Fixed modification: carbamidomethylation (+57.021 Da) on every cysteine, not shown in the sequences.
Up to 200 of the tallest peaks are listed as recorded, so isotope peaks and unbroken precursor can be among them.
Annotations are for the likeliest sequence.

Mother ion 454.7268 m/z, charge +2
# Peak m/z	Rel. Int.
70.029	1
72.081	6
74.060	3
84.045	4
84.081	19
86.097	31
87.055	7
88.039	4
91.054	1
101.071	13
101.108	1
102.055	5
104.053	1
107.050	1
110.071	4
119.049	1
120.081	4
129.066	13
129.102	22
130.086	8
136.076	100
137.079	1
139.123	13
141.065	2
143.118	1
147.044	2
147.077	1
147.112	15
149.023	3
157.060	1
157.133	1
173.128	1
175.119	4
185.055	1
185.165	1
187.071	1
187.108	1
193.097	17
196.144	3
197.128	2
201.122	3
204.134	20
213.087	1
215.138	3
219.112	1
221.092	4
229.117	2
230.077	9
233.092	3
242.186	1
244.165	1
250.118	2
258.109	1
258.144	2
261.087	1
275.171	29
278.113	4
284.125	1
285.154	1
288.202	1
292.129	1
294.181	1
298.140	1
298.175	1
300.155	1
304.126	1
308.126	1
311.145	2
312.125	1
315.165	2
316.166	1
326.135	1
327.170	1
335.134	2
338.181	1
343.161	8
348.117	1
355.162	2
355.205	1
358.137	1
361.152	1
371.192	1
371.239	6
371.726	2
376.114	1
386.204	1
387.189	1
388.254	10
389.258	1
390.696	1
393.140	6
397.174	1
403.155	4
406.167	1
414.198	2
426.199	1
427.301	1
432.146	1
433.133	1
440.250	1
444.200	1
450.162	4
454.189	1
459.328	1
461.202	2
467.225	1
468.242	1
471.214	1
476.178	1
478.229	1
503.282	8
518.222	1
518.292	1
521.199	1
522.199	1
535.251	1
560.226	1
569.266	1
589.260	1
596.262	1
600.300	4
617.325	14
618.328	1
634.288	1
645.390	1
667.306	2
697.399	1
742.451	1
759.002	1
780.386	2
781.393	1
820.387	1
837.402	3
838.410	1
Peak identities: 147.112 -> y1 +K | 204.134 -> y2 +G | 275.171 -> y3 +A | 388.254 -> y4 +I | 503.282 -> y5 +D | 617.325 -> y6 +N | 780.386 -> y7 +Y | 390.696 -> y7²⁺ | 837.402 -> y8 +G | 129.066 -> b2 +AG | 292.129 -> b3 +Y | 406.167 -> b4 +N | 521.199 -> b5 +D | 634.288 -> b6 +I | 129.102 -> y1-H2O | 130.086 -> y1-NH3 | 187.108 -> y2-NH3 | 258.144 -> y3-NH3 | 600.300 -> y6-NH3 | 820.387 -> y8-NH3 | 101.071 -> a2 | 193.097 -> int(GY-CO) | 201.122 -> int(DI-CO) | 221.092 -> int(GY) | 229.117 -> int(DI) | 230.077 -> int(ND) | 250.118 -> int(YN-CO) | 278.113 -> int(YN) | 300.155 -> int(DIA) | 335.134 -> int(GYN) | 343.161 -> int(NDI) | 393.140 -> int(YND) | 414.198 -> int(NDIA) | 450.162 -> int(GYND) | 84.081 -> imm K-NH3 | 86.097 -> imm L/I | 87.055 -> imm N | 88.039 -> imm D | 101.108 -> imm K | 136.076 -> imm Y | 137.079 -> imm Y 13C | 389.258 -> y4 13C | 522.199 -> b5 13C | 618.328 -> y6 13C | 781.393 -> y7 13C | 838.410 -> y8 13C
Sequence: AGYNDIAGK
Assignment confidence: 99%
Alternatives: none close
PTMs: none; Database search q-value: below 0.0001; Source protein: Ceramidase (A0A3Q0KUG7); Position in protein: 70-78; Stretches of unproven order: none

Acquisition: The sample was sourced from Schistosoma mansoni. Conditions of this sample: material: male head; time: adult, 45 days after mouse infection; sex: male. Protease used: trypsin.